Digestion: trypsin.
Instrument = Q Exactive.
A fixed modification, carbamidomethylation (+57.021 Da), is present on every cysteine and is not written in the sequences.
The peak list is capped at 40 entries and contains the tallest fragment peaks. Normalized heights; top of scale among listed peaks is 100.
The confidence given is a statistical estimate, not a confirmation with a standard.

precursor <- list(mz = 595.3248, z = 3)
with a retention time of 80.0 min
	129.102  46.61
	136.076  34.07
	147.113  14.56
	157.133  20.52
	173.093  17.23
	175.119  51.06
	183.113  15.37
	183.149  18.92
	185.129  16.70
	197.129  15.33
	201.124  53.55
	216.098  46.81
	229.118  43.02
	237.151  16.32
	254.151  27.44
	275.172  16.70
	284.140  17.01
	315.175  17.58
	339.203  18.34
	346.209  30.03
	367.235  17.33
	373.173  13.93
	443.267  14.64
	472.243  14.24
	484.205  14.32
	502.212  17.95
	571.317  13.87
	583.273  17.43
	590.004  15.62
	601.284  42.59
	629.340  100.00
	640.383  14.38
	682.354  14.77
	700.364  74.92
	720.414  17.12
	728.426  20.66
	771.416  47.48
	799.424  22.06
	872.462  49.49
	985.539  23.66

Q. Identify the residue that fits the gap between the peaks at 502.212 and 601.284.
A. Taking the difference yields 99.072, in agreement with valine (V), residue mass 99.068.

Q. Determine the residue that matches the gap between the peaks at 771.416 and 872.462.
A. Gap of 101.046 observed, consistent with residue mass 101.048 for threonine (T).

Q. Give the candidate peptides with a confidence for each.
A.
1) VEGSEVVVLTAAPWAGAK: secure

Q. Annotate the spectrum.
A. 129.102 -> y1-H2O, 147.113 -> y1, 173.093 -> TA internal, 201.124 -> a2, 229.118 -> b2, 275.172 -> y3, 284.140 -> PW internal, 315.175 -> y6++, 346.209 -> y4, 373.173 -> b4, 484.205 -> b5-H2O, 502.212 -> b5, 583.273 -> b6-H2O, 601.284 -> b6, 629.340 -> y6, 771.416 -> y8, 799.424 -> b8, 872.462 -> y9, 985.539 -> y10

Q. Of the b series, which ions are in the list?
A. b2, b4, b5, b6 and b8.

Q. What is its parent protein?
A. Fumarylacetoacetate hydrolase family protein (MXAN_5926, Q1CZW0), residues 20 to 37.

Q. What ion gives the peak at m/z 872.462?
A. The peak at m/z 872.462 belongs to y9, i.e. the last 9 residues (TAAPWAGAK), charge 1+.